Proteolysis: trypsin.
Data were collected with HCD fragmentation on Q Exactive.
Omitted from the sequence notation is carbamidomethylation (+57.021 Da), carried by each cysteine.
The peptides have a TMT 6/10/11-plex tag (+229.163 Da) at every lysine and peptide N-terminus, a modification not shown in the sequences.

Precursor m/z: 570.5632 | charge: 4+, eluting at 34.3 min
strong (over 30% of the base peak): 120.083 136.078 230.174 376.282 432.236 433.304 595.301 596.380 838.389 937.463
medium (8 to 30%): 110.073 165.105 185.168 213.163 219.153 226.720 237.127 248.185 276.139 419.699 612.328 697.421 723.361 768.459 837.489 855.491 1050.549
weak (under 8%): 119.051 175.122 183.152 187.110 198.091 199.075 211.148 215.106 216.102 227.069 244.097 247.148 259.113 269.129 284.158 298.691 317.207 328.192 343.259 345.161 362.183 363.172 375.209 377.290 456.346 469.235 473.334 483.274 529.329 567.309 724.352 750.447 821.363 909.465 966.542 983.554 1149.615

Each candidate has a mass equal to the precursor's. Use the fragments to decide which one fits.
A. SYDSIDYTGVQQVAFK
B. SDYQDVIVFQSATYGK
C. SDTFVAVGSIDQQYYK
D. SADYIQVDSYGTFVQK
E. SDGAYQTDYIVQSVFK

The answer is SDYQDVIVFQSATYGK, option B. The matched b and y ions number 3 for A, 15 for B, 3 for C, 3 for D and 5 for E.

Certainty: firm
Annotated peaks: 120.083 = imm F; 136.078 = imm Y; 185.168 = VI-CO internal; 187.110 = DV-CO internal; 198.091 = QS-H2O internal; 213.163 = VI internal; 215.106 = DV internal; 216.102 = QS internal; 219.153 = VF-CO internal; 230.174 = tag ion; 244.097 = QD internal; 247.148 = VF internal; 276.139 = FQ internal; 298.691 = y3 2+; 317.207 = b1; 328.192 = DVI internal; 345.161 = FQS-H2O internal; 363.172 = FQS internal; 375.209 = VFQ internal; 376.282 = y1; 377.290 = y1 M+1; 432.236 = b2; 433.304 = y2; 483.274 = y7-H2O 2+; 567.309 = a3; 595.301 = b3; 697.421 = y4; 723.361 = b4; 750.447 = y5-H2O; 768.459 = y5; 821.363 = b5-NH3; 837.489 = y6-H2O; 838.389 = b5; 855.491 = y6; 909.465 = a6; 937.463 = b6; 983.554 = y7; 1050.549 = b7; 1149.615 = b8